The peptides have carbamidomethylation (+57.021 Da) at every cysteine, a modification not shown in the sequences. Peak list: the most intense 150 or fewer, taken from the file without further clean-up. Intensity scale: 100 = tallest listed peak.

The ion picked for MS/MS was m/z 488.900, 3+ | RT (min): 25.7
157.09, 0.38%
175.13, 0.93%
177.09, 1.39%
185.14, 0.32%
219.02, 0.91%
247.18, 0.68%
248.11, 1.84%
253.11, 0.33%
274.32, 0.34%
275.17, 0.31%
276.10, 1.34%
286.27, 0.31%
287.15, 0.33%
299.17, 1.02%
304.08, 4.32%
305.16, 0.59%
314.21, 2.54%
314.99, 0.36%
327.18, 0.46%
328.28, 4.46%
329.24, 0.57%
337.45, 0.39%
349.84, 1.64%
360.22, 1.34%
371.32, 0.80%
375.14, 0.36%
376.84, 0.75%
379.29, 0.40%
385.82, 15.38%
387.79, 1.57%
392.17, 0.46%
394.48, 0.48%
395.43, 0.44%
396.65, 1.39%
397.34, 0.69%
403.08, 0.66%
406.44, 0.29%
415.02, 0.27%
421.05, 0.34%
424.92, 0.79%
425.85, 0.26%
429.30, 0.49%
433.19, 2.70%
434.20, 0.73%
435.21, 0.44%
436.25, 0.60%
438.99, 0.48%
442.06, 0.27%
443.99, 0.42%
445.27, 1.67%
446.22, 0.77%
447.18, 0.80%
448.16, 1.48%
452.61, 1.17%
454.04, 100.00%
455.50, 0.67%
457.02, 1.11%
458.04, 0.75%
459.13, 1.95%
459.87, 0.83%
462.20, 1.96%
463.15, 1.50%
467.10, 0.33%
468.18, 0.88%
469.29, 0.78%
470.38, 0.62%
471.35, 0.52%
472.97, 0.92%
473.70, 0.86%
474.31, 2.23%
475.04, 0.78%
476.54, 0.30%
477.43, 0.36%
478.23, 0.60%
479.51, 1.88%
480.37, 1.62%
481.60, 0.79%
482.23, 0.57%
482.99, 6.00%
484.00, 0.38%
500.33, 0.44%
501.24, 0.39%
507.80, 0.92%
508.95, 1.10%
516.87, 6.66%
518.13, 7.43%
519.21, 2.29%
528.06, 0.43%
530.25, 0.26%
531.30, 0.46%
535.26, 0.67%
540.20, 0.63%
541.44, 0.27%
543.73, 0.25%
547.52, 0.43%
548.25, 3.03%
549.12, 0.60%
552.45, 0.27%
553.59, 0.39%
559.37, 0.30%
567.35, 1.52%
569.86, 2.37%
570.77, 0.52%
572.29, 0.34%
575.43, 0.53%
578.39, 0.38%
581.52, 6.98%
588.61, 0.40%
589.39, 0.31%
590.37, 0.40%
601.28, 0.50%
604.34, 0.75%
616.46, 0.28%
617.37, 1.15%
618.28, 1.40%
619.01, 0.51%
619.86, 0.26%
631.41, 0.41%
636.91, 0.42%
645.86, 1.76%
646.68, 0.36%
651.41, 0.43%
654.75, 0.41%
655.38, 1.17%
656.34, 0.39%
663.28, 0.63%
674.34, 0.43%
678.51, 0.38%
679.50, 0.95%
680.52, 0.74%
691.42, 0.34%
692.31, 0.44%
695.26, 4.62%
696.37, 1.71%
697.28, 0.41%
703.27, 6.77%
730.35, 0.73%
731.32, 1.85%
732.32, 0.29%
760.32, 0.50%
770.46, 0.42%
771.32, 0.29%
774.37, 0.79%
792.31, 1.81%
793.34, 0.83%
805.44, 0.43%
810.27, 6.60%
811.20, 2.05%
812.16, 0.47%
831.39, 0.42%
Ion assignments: b6(2+) (385.82), b4 (518.13), b9(2+) (581.52), b8(2+) (516.87), y6 (810.27), precursor-H2O(3+) (482.99), y5 (695.26), b5(2+) (328.28), y2 (304.08), y4 (548.25), y3 (433.19), b4 isotope (519.21), y7(2+) (474.31), y6 isotope (811.20), y5 isotope (696.37), y3 isotope (434.20), y4 isotope (549.12)
Interpretation: RLTFHDFDEER
Confidence: secure
Monoisotopic mass: 1463.6793 Da
Matched intensity: 28%
Bond coverage: 6 of 10
Residues the ladder does not order: R1-F4, E10-R11

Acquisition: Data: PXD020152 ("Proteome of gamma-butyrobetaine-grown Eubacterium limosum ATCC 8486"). Sample organism: Eubacterium limosum. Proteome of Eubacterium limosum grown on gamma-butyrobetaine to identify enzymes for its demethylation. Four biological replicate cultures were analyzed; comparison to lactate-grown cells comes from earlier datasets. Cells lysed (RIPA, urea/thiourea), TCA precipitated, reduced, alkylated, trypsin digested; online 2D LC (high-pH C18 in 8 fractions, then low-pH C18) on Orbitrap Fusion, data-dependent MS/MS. The sample: strain: ATCC 8486; genome: CP019962.1; material: cells; treatment: gamma-butyrobetaine as growth substrate; dose: 50 mM; medium: defined anaerobic low salt medium. Digestion was done with trypsin. Data were collected on Orbitrap Fusion. Fragment tolerance: 0.5 m/z.